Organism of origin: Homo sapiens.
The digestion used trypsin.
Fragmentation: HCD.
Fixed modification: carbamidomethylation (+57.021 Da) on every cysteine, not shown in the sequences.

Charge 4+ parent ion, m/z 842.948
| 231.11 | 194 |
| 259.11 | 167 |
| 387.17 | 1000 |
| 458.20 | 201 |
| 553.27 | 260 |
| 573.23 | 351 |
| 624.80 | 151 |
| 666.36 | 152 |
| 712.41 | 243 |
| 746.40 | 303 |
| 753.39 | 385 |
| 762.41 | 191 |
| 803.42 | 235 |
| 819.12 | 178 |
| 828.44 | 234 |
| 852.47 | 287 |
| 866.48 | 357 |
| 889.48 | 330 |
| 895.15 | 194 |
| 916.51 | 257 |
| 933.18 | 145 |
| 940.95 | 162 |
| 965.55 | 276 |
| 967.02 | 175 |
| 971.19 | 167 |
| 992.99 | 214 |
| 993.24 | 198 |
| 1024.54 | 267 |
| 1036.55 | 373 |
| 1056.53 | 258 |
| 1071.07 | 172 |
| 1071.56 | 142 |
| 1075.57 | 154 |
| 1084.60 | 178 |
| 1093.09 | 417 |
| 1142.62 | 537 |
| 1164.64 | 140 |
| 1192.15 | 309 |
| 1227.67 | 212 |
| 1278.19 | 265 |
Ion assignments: 1036.55 [y18^2] | 1093.09 [y19^2 +I] | 1142.62 [y20^2 +V] | 1192.15 [y21^2 +V] | 1227.67 [y22^2 +A] | 1278.19 [y23^2 +T] | 852.47 [y23^3] | 895.15 [y24^3 +Q] | 971.19 [y26^3 +DL] | 746.40 [y27^4 +A] | 259.11 [b2 +(-17.03)-QF] | 387.17 [b3 +Q] | 458.20 [b4 +A] | 573.23 [b5 +D] | 231.11 [a2]
Peptide call: (-17.03)-QFQADLQTAVVIANDIKSEAQEEIGDLKRR
Match confidence: 0.90
Formula: C145H238N42O50
Theoretical neutral mass: 3367.7372 Da
Cleavages seen: 11 of 29
Organism: Homo sapiens